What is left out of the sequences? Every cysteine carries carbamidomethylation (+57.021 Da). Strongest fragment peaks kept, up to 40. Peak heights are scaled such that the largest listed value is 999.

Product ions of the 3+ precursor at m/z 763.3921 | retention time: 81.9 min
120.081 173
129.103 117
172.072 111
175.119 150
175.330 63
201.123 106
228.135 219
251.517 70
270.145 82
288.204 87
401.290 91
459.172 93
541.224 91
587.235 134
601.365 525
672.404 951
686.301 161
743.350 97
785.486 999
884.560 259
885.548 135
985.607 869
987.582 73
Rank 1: VQDDEVGDGTTSVTVLAAELLR
Confidence in the match: 0.99
Other contenders: none found
Mods: none
Elemental formula: C96H162N26O38
Monoisotopic mass: 2287.1543 Da
Intensity explained: 82%
Source protein: T-complex protein 1 subunit beta (CCT2, P78371)
Residues: 90-111
Precursor neutral mass: 2287.154 Da
Residues the ladder does not order: V1-Q2, D3-E5, G7-V13, A18-E19
What each peak is: y1 at 175.119 | y2 at 288.204 | y3 at 401.290 | y5 at 601.365 | y6 at 672.404 | y7 at 785.486 | y8 at 884.560 | y9 at 985.607 | b2 at 228.135 | b5 at 587.235 | b6 at 686.301 | internal VT at 201.123 | internal DDEV at 459.172

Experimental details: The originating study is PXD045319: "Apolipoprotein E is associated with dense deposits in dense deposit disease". Sample from Homo sapiens. The digest was prepared with trypsin.